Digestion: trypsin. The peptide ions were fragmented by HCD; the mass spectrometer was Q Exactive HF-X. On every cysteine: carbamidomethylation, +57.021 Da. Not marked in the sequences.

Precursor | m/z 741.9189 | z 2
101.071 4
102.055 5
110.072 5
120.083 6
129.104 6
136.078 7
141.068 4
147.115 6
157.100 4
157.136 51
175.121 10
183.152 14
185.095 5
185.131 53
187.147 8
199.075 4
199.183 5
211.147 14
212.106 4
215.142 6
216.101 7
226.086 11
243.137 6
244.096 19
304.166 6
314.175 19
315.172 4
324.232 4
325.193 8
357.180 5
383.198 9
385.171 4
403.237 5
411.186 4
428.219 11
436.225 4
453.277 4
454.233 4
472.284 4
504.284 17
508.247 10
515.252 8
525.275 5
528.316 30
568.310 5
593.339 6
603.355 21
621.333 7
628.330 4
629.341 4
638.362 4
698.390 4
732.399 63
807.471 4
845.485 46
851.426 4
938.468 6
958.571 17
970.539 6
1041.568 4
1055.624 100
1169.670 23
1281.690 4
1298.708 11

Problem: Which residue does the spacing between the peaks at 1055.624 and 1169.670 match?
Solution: Delta = 114.046; match: asparagine (N) (residue mass 114.043).

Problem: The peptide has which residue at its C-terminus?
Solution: Arginine, symbol R.

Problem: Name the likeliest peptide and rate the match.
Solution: ALENPLIEVTVER (90%)

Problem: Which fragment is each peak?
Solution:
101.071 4 ?
102.055 5 immonium E
110.072 5 ?
120.083 6 ?
129.104 6 ?
136.078 7 ?
141.068 4 ?
147.115 6 ?
157.100 4 ?
157.136 51 a2
175.121 10 y1
183.152 14 internal-PL-CO
185.095 5 ?
185.131 53 b2
187.147 8 ?
199.075 4 ?
199.183 5 ?
211.147 14 internal-PL
212.106 4 internal-NP
215.142 6 internal-LE-CO
216.101 7 internal-EN-CO
226.086 11 internal-EN-H2O
243.137 6 internal-LE
244.096 19 internal-EN
304.166 6 y2
314.175 19 b3
315.172 4 ?
324.232 4 internal-PLI
325.193 8 internal-NPL
357.180 5 internal-LEN
383.198 9 ?
385.171 4 ?
403.237 5 y3
411.186 4 ?
428.219 11 b4
436.225 4 ?
453.277 4 internal-PLIE
454.233 4 internal-LENP
472.284 4 ?
504.284 17 y4
508.247 10 b5-NH3
515.252 8 ?
525.275 5 b5
528.316 30 y9²⁺
568.310 5 ?
593.339 6 ?
603.355 21 y5
621.333 7 b6-NH3
628.330 4 ?
629.341 4 ?
638.362 4 b6
698.390 4 ?
732.399 63 y6
807.471 4 ?
845.485 46 y7
851.426 4 ?
938.468 6 ?
958.571 17 y8
970.539 6 ?
1041.568 4 ?
1055.624 100 y9
1169.670 23 y10
1281.690 4 y11-NH3
1298.708 11 y11

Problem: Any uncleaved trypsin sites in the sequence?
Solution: There are none.

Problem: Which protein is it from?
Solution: RNA polymerase factor sigma-54 (rpoN, A0AAW8RD19, Carnobacterium divergens), residues 45 to 57 (shared; other genes: 2).

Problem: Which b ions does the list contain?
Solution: b2, b3, b4, b5 and b6.